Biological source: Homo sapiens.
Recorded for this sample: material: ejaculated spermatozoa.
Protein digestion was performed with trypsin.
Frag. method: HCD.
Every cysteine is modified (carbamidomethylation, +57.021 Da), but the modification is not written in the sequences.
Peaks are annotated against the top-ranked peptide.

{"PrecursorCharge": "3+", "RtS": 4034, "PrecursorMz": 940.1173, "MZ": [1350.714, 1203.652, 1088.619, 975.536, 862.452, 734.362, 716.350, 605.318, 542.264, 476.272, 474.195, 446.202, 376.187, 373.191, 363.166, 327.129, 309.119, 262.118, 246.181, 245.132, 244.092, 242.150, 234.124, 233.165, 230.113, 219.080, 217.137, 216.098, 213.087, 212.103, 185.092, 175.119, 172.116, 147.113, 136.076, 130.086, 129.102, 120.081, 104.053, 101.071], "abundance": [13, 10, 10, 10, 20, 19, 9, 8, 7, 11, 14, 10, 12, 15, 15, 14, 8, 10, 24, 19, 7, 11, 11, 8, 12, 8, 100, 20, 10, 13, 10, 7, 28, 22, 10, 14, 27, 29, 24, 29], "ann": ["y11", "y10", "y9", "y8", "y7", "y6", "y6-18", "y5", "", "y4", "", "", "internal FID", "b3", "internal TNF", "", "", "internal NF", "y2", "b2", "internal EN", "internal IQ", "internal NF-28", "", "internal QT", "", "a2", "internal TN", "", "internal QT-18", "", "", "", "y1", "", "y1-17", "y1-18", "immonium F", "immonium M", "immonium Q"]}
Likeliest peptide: MIQTNFIDMENMFDLLKEETEVK (very high)
Modifications: none
Mass error: +0.9 ppm
Share of listed intensity explained: 80%
From protein: ATP-binding cassette sub-family B member 6 (ABCB6, Q9NP58)
Location: 553-575
Taxon: Homo sapiens
Residues whose order the peaks leave open: M1-I2, T4-M12, T20-E21